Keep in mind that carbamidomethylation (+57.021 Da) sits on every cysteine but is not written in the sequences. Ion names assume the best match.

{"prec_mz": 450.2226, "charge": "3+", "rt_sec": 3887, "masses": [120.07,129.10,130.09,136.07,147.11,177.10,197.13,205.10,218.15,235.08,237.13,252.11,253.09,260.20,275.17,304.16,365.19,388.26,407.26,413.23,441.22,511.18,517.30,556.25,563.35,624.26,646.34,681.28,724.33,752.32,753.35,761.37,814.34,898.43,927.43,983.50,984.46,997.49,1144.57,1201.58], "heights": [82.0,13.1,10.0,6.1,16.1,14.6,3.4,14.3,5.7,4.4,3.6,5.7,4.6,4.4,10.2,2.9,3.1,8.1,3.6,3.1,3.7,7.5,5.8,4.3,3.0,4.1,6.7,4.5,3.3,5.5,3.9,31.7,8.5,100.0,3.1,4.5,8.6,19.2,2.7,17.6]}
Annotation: 147.11 [y1] | 218.15 [y2] | 275.17 [y3] | 388.26 [y4] | 517.30 [y5] | 646.34 [y6] | 761.37 [y7] | 898.43 [y8] | 997.49 [y9] | 1144.57 [y10] | 1201.58 [y11] | 205.10 [b2] | 129.10 [y1-H2O] | 130.09 [y1-NH3] | 814.34 [b7-H2O] | 177.10 [a2] | 237.13 [internal-VH] | 253.09 [internal-HD] | 304.16 [internal-GFV] | 441.22 [internal-GFVH] | 511.18 [internal-HDEE]
Top hit: FGFVHDEELGAK
Confidence in the match: near certain, 99%
Precursor error: +0.0 ppm; Explained intensity: 66%; Cleavages seen: 11 of 11
Looks chimeric with: LNHPYCGVFLK [z=3] - 260.20 [y2] | 365.19 [b3] | 407.26 [y3] | 563.35 [y5] | 983.50 [y8]

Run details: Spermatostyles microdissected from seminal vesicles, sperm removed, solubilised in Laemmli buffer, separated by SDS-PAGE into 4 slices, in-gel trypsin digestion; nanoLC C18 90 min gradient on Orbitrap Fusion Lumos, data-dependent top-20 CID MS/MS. Conditions of this sample: organism: Cuerna striata; material: spermatostyles (pooled from several males); extract: SDS-PAGE gel slice, in-gel tryptic digest; fraction: gel slice 2. Proteins were cut into peptides with trypsin. Source instrument: Orbitrap Fusion Lumos.